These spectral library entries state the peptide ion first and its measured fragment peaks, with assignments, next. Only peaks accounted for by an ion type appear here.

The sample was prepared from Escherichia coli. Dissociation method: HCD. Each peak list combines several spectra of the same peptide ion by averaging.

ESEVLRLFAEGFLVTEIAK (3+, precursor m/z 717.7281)
- 120.081  100 [immonium F]
- 129.102  16 [y1-H2O+]
- 130.086  8 [y1-NH3+]
- 147.113  15 [y1+]
- 157.134  9 [int(IA-CO)]
- 173.092  9 [int(AE-CO)]
- 185.129  9 [int(IA)]
- 191.118  8 [int(FA-CO)]
- 200.140  13 [y2-H2O+]
- 201.088  10 [int(AE)]
- 201.123  21 [y2-NH3+]
- 218.150  13 [y2+]
- 219.113  10 [int(FA)]
- 229.118  13 [int(EV)]
- 231.097  7 [int(TE)]
- 258.108  7 [int(AEG)]
- 318.182  9 [int(GFL)]
- 331.234  9 [y3+]
- 332.197  12 [int(LFA)]
- 460.277  8 [y4+]
- 561.325  19 [y5+]
- 660.394  15 [y6+]
- 773.478  15 [y7+]
- 920.547  7 [y8+]
- 977.568  23 [y9+]
- 1106.613  14 [y10+]
- 1177.650  28 [y11+]
Assignment confidence: very high, 99%

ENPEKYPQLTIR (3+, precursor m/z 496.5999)
- 136.075  41 [immonium Y]
- 175.118  39 [y1+]
- 199.107  21 [int(PE-CO)]
- 226.082  37 [b2-H2O+]
- 226.117  11 [int(PQ)]
- 227.066  9 [b2-NH3+]
- 227.102  24 [int(PE)]
- 244.093  16 [b2+]
- 355.197  16 [int(PEK)]
- 355.713  9 [y6-NH3++]
- 364.227  17 [y6++]
- 389.251  34 [y3+]
- 415.571  34 [y10+++]
- 502.335  42 [y4+]
- 509.806  13 [y8++]
- 613.368  14 [y5-NH3+]
- 622.853  17 [y10++]
- 630.389  15 [y5+]
- 727.446  100 [y6+]
- 743.340  9 [b6-H2O+]
- 890.509  35 [y7+]
- 1018.604  14 [y8+]
Assignment confidence: very high, 99%

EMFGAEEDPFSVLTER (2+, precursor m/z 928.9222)
- 175.119  22 [y1+]
- 201.087  7 [int(AE)]
- 205.098  12 [int(FG)]
- 215.139  7 [int(LT)]
- 217.135  5 [int(PF-CO)]
- 233.096  25 [a2+]
- 245.130  5 [int(PF)]
- 258.109  8 [int(GAE)]
- 261.091  23 [b2+]
- 276.135  9 [int(FGA)]
- 304.162  5 [y2+]
- 390.149  14 [b3-H2O+]
- 405.172  5 [int(FGAE)]
- 405.212  10 [y3+]
- 447.170  18 [b4-H2O+]
- 518.208  6 [b5-H2O+]
- 518.294  18 [y4+]
- 617.364  7 [y5+]
- 704.397  11 [y6+]
- 851.462  5 [y7+]
- 948.516  100 [y8+]
- 1063.544  25 [y9+]
- 1192.587  25 [y10+]
- 1321.630  24 [y11+]
- 1392.669  9 [y12+]
- 1449.689  21 [y13+]
- 1596.759  6 [y14+]
Assignment confidence: very high, 99%

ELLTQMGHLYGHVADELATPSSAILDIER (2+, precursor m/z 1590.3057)
- 417.245  73 [y3+]
- 532.273  16 [y4+]
- 645.357  16 [y5+]
- 882.452  16 [a8+]
- 892.435  10 [b8-H2O+]
- 910.446  39 [b8+]
- 995.534  11 [a9+]
- 1005.520  10 [b9-H2O+]
- 1023.530  42 [b9+]
- 1100.595  100 [y10+]
- 1186.594  31 [b10+]
- 1201.643  34 [y11+]
- 1204.119  12 [y22++]
- 1232.630  12 [y23++]
- 1243.615  15 [b11+]
- 1272.680  28 [y12+]
- 1298.146  10 [y24++]
- 1353.672  10 [y25-NH3++]
- 1380.674  23 [b12+]
- 1385.763  20 [y13+]
- 1479.744  24 [b13+]
- 1514.810  56 [y14+]
- 1550.778  13 [b14+]
- 1581.290  82 [prec-H2O++]
- 1629.833  18 [y15+]
- 1700.871  43 [y16+]
- 1799.944  23 [y17+]
- 1907.934  11 [b17+]
- 1937.002  16 [y18+]
- 1978.970  14 [b18+]
- 1994.024  36 [y19+]
- 2062.010  14 [b19-H2O+]
- 2080.020  14 [b19+]
Assignment confidence: very high, 99%